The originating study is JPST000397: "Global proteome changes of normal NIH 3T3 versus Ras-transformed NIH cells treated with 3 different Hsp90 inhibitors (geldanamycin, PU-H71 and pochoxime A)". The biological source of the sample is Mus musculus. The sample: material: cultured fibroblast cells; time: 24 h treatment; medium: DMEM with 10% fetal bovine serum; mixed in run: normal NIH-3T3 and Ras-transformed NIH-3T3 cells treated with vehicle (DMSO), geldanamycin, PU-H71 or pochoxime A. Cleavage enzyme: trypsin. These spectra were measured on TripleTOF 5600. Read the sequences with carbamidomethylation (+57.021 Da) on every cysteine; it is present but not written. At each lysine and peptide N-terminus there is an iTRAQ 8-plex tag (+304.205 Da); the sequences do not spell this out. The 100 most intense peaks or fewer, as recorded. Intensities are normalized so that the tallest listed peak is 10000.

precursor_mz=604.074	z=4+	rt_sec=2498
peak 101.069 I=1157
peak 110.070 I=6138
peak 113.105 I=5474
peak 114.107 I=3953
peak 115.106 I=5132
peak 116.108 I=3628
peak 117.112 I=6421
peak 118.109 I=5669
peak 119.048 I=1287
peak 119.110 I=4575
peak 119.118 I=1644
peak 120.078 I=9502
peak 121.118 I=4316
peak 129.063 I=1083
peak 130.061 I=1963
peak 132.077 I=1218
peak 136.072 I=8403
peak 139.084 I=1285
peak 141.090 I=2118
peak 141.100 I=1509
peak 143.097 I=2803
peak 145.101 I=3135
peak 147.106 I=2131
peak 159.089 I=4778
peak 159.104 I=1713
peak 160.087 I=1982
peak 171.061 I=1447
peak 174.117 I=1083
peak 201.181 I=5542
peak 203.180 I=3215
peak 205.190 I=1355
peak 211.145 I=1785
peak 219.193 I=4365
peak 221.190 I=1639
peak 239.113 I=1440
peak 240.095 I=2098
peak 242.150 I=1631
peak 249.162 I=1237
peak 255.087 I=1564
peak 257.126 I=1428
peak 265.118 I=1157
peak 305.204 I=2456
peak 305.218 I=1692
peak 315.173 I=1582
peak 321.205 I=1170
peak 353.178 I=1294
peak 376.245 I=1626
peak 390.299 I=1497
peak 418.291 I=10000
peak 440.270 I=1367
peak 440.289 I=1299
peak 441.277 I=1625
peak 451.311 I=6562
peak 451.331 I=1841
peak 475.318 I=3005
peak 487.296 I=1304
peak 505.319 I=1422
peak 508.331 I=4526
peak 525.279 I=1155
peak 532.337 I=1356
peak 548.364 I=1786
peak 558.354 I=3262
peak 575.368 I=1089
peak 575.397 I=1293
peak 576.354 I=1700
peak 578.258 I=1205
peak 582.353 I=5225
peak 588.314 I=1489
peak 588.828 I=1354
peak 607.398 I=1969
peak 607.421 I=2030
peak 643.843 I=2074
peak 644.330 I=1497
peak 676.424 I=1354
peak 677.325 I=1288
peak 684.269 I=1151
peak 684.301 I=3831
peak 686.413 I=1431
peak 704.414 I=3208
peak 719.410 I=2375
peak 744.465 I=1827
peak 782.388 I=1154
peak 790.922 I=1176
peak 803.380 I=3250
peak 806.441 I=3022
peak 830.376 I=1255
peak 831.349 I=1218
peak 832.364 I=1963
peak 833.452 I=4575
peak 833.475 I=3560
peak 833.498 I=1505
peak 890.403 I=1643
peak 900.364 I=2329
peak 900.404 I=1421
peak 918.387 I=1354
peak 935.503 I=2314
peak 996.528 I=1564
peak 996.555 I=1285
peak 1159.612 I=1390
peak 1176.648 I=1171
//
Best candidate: LGTQEYLQQLESHMK
Confidence: firm
Other contenders: none found
Modified residues: only the fixed ones; Chemical formula: C92[13C]14H173N27[15N]2O32S; Matched intensity: 47%; Bonds covered: 12 of 14; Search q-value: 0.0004; Protein: Enhancer of mRNA-decapping protein 4 (Edc4, Q3UJB9); Taxon: Mus musculus; Measured neutral mass: 2412.267 Da; Order not fixed by the main ion series: L7-Q8, Q9-L10
Peak assignments: 451.311 [y1]; 582.353 [y2]; 719.410 [y3]; 806.441 [y4]; 935.503 [y5]; 1176.648 [y7]; 588.828 [y7 2+]; 790.922 [y10 2+]; 418.291 [b1]; 475.318 [b2]; 576.354 [b3]; 704.414 [b4]; 833.475 [b5]; 996.528 [b6]; 1159.612 [y7-NH3]; 643.843 [y8-H2O 2+]; 644.330 [y8-NH3 2+]; 558.354 [b3-H2O]; 686.413 [b4-H2O]; 390.299 [a1]; 548.364 [a3]; 676.424 [a4]; 101.069 [Q immonium]; 110.070 [H immonium]; 136.072 [Y immonium]; 113.105 [tag reporter]; 114.107 [tag reporter]; 115.106 [tag reporter]; 116.108 [tag reporter]; 117.112 [tag reporter]; 118.109 [tag reporter]; 119.110 [tag reporter]; 119.118 [tag reporter]; 121.118 [tag reporter]